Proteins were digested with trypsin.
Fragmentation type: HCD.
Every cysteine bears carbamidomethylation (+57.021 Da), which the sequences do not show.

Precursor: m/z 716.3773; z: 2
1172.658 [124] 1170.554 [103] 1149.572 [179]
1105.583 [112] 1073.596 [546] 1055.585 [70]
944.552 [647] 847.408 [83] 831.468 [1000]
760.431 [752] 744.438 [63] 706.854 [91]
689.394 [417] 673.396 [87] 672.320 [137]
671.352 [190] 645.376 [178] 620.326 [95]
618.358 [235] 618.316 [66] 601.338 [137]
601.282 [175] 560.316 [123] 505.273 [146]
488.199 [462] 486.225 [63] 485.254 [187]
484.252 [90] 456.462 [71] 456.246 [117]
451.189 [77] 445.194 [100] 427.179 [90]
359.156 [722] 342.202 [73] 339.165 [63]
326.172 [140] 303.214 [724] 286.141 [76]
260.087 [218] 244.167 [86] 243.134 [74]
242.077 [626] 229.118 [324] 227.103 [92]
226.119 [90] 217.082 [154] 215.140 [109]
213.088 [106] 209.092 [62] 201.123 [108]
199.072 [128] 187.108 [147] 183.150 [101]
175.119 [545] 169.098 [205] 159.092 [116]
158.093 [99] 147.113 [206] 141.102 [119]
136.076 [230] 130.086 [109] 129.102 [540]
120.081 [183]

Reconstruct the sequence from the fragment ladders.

The neutral mass is 1430.740 Da for the 2+ precursor at m/z 716.3773.

From a start of water plus a proton (19.018), the y ions read from the C-terminal end:
y1 175.119: +156.101 = R
y2 303.214: +128.095 = K
y4 505.273: +202.059 = a gap that fits A + M, or D + S (order open)
y5 618.358: +113.085 = L/I
y6 689.394: +71.036 = A
y7 760.431: +71.037 = A
y8 831.468: +71.037 = A
y9 944.552: +113.084 = L/I
y10 1073.596: +129.044 = E
y11 1172.658: +99.062 = V
The whole peptide (MH+) lies 259.09 above the last y ion, matching a gap that fits C(+57.02) + V, or M + Q (order open)

b ladder, starting at 1.007 for a proton, read from the N-terminus:
b2 260.087: +259.080 = a gap that fits C(+57.02) + V, or M + Q (order open)
b3 359.156: +99.069 = V
b4 488.199: +129.043 = E
b5 601.282: +113.083 = L/I
b6 672.320: +71.038 = A

Sequence with mass gaps: [gap 259.080]VELAAAL[gap 202.059]KR. L is written for L/I.

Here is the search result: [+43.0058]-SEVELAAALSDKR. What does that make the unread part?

The gap of 259.080 is [+43.0058]-SE, calculated 259.080.
The gap of 202.059 is SD, calculated 202.059.
Whole peptide: calculated 1430.737 Da, measured 1430.740.

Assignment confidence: 0.99
Peak identities:
mz,ion
175.12,y1
303.21,y2
505.27,y4
618.36,y5
689.39,y6
760.43,y7
831.47,y8
944.55,y9
1073.60,y10
1172.66,y11
260.09,b2
359.16,b3
488.20,b4
601.28,b5
672.32,b6
158.09,y1-NH3
1055.59,y10-H2O
242.08,b2-H2O
201.12,internal-LS
215.14,internal-EL-CO
229.12,internal-EV
243.13,internal-EL
342.20,internal-VEL